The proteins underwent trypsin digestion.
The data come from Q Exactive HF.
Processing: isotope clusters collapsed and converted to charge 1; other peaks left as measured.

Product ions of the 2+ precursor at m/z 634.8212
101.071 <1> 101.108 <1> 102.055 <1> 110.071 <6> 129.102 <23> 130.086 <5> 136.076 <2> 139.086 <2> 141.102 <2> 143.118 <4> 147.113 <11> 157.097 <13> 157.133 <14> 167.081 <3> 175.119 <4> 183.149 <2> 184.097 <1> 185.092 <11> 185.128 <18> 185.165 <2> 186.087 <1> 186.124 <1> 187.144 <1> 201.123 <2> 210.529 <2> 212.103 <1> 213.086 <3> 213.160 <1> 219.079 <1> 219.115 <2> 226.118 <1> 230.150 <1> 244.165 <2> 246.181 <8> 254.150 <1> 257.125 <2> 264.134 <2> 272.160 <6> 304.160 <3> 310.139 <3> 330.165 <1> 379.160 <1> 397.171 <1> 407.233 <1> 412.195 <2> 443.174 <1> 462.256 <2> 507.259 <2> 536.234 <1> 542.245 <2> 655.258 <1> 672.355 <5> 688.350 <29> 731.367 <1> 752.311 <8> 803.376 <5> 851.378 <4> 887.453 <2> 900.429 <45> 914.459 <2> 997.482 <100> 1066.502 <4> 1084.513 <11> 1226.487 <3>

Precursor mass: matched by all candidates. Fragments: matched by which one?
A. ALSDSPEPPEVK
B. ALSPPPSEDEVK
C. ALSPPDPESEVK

Answer: C (ALSPPDPESEVK). The b and y ions that match come to 6 for A, 8 for B and 10 for C.

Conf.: secure
Fragment matches:
y9	997.48
y8	900.43
y6	688.35
y1-H2O	129.10
b2	185.13
a2	157.13
int SP-CO	157.10
y10	1084.51
y1	147.11
int SP	185.09
y2	246.18
b3	272.16
y1-NH3	130.09
y7	803.38
y10-H2O	1066.50
int PD	213.09
int PPD	310.14
int SP-H2O	167.08
y4	462.26
int LS	201.12
int PESEV	542.25
a3	244.17
int PPDPE	536.23
b3-H2O	254.15
int SPPD	397.17
K immonium	101.11
int PDPESE	655.26
int PESE	443.17
E immonium	102.06